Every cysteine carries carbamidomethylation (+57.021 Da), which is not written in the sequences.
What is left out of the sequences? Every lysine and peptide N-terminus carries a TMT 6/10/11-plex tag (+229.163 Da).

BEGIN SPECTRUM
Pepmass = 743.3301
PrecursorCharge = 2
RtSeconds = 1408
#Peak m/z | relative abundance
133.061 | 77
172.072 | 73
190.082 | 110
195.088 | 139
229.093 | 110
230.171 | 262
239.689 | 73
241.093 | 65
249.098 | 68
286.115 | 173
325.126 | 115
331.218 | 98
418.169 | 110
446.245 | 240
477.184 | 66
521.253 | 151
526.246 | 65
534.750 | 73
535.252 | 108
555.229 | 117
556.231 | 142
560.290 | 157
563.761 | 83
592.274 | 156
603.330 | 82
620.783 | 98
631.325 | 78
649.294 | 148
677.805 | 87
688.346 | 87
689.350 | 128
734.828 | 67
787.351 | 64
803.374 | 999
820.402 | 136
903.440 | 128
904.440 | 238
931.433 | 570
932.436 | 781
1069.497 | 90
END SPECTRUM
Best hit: TDNAGDQHGGGGGGG
Assignment confidence: 99%
Modified residues: only the fixed ones | Chemical formula: C54[13C]4H89N20[15N]O25 | Mass error: +0.9 ppm | Explained intensity: 53% | Protein match: Heterogeneous nuclear ribonucleoprotein L (HNRNPL, P14866) | Residues: 63-77 | Observed mass: 1484.646 Da
Ions assigned:
m/z 133.061: y2
m/z 190.082: y3
m/z 418.169: y7
m/z 555.229: y8
m/z 331.218: b1
m/z 446.245: b2
m/z 560.290: b3
m/z 631.325: b4
m/z 688.346: b5
m/z 803.374: b6
m/z 931.433: b7
m/z 534.750: b8++
m/z 172.072: y3-H2O
m/z 229.093: y4-H2O
m/z 603.330: a4
m/z 903.440: a7
m/z 195.088: HG internal
m/z 230.171: tag ion

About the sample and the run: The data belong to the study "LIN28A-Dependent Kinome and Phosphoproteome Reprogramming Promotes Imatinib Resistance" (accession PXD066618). Sampled organism(s): Homo sapiens. The study compares the proteome and phosphoproteome of the K562 chronic myeloid leukemia cell line with an imatinib-resistant derivative (ImR), cultured with or without imatinib, to find mediators of tyrosine kinase inhibitor resistance. Further TMT plexes compare ImR cells with LIN28A shRNA knockdown against scrambled control, and K562 cells overexpressing LIN28A against empty vector. Each run is a high-pH fraction of one multiplexed TMT-11plex pool, so conditions are mixed within each run. Conditions of this sample: material: cells; medium: IMDM with GlutaMAX and 10% fetal bovine serum; extract: pSer/pThr phosphopeptides (Ti4+-IMAC). Digestion enzyme: trypsin. Instrument: Q Exactive Plus (fragmentation by HCD).